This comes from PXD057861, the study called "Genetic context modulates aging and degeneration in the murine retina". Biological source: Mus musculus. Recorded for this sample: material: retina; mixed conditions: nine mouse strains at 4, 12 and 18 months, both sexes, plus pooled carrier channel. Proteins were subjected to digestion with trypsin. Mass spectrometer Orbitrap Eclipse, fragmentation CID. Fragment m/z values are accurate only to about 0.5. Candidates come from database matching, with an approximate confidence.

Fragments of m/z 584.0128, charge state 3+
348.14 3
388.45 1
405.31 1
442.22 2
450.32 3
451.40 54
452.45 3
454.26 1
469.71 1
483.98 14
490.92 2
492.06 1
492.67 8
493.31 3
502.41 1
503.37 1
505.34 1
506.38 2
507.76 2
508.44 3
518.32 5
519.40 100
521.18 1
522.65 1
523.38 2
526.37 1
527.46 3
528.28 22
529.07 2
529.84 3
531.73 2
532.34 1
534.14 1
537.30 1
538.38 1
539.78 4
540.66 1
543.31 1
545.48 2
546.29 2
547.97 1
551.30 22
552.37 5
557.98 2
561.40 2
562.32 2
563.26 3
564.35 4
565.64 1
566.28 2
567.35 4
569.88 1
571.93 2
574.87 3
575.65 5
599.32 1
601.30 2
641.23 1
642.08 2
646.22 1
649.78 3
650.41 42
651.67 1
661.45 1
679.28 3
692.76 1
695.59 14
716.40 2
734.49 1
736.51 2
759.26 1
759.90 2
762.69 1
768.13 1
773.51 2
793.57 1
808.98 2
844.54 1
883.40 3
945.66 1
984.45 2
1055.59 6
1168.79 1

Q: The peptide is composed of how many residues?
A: Length: 10 residues.

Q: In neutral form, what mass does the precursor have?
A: With 1.00728 as the proton mass, (m/z − 1.00728) × 3 = 1749.017 Da.

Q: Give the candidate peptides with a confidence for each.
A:
1. [+304.2071]-NIFGFTALMK[+304.2071] (confidence 99%)

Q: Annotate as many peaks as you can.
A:
451.40 y1
695.59 y3
679.28 b3
883.40 b5
442.22 b5^2
1055.59 b7
528.28 b7^2
650.41 b9^2
564.35 y2-H2O
483.98 b6-H2O^2
519.40 b7-H2O^2
452.45 y1 isotope